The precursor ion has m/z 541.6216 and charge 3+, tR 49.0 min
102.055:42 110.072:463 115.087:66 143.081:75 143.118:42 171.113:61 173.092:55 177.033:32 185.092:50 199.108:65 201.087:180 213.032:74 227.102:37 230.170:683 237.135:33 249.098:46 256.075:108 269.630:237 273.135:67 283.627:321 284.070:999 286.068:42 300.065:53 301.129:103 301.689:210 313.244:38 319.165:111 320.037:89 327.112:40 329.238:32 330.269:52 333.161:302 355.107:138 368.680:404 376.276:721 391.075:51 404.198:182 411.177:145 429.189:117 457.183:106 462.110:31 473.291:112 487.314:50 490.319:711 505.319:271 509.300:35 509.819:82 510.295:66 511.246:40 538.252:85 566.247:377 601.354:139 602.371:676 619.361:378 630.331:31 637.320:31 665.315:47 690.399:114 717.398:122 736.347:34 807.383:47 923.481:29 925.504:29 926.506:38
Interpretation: HYQHVAAVDPEK(tmt) - firm
Chemical formula: C70[13C]4H112N19[15N]O21
Mass error: +0.9 ppm
Explained intensity: 57%
Bond coverage: 10 of 11
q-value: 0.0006
Taxon: Canis lupus
Measured neutral mass: 1621.843 Da
Stretches of unproven order: H1-Y2
Marked peaks: 102.055 immonium E, 110.072 immonium H, 115.087 int AA-CO, 143.081 int AA, 143.118 int VA-CO, 171.113 int VA, 199.108 int PE-CO, 227.102 int PE, 230.170 intact tag, 237.135 int HV, 273.135 a2, 283.627 b4++, 301.129 b2, 301.689 y3++, 333.161 b5++, 368.680 b6++, 376.276 y1, 404.198 b7++, 411.177 b3-H2O, 429.189 b3, 505.319 y2, 511.246 b9++, 538.252 a4, 566.247 b4, 602.371 y3, 637.320 a5, 665.315 b5, 717.398 y4, 736.347 b6, 807.383 b7

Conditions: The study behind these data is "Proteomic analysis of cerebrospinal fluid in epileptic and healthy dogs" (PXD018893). Material from Canis lupus familiaris was analysed. Cerebrospinal fluid proteomes of healthy dogs, dogs with idiopathic epilepsy with or without antiepileptic medication, and dogs with seizures due to structural brain abnormalities were compared. Individual samples were TMT-labelled and multiplexed with a pooled internal standard. Recorded for this sample: material: cerebrospinal fluid. Proteolysis: trypsin. Run on Q Exactive Plus.